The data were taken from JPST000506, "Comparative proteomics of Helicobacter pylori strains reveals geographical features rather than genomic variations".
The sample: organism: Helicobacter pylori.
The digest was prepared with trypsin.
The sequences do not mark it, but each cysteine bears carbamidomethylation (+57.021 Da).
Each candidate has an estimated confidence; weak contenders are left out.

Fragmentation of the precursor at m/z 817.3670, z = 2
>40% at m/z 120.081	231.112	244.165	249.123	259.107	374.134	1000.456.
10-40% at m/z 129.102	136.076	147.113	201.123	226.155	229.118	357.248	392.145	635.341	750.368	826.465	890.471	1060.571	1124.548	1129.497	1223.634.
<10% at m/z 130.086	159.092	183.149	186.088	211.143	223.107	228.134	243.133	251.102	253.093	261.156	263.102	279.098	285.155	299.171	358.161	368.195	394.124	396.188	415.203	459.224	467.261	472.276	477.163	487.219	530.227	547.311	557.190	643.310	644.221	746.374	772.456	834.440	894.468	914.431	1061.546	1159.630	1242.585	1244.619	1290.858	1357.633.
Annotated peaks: 120.081: F immonium | 129.102: y1-H2O | 130.086: y1-NH3 | 136.076: Y immonium | 147.113: y1 | 183.149: int LP-CO | 201.123: int DL-CO | 211.143: int LP | 223.107: int SY-CO | 226.155: y2-H2O | 229.118: int DL | 243.133: int LE | 244.165: y2 | 249.123: a2 | 251.102: int SY | 259.107: b2-H2O | 263.102: int FD | 279.098: int YD | 357.248: y3 | 358.161: int DLE | 374.134: b3-H2O | 392.145: b3 | 394.124: int DYD | 472.276: y4 | 487.219: b4-H2O | 557.190: int YDYD | 635.341: y5 | 750.368: y6 | 1000.456: y8 | 1129.497: y9 | 1242.585: y10 | 1357.633: y11
Ranked matches:
1) EFDLESYDYDLPK: 0.99
Modified residues: none
Molecular formula: C75H104N14O27
Calculated monoisotopic mass: 1632.7195 Da
Backbone bonds with an ion: 10 of 12
Protein match: S-adenosylmethionine:tRNA ribosyltransferase-isomerase (queA, A0AAE7PIL4)
Location: 3-15
Protein's organism: Helicobacter pylori
Order taken from the database: E1-F2, S6-Y7